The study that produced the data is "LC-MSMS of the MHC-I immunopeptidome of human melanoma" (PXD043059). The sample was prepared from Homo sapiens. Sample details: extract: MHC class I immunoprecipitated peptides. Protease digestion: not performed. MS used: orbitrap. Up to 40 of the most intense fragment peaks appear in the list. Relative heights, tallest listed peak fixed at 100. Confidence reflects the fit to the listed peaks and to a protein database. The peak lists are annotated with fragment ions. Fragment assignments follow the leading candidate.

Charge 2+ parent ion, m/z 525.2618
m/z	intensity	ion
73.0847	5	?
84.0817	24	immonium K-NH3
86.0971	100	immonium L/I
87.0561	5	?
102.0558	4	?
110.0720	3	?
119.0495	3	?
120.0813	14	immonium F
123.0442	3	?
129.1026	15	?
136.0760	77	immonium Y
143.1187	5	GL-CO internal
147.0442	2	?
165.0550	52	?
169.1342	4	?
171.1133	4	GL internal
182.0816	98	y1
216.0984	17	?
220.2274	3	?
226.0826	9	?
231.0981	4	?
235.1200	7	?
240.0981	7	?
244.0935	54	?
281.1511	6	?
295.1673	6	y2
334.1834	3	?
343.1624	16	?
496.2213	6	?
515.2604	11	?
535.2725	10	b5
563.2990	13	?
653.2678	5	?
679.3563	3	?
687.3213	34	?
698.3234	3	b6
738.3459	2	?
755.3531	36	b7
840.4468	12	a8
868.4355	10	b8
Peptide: KMAGFYGLY
Match probability: 0.99
Bonds covered: 4 of 8; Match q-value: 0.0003; Protein: Transmembrane protein 245 (TMEM245, Q9H330); Residues the ladder does not order: K1-F5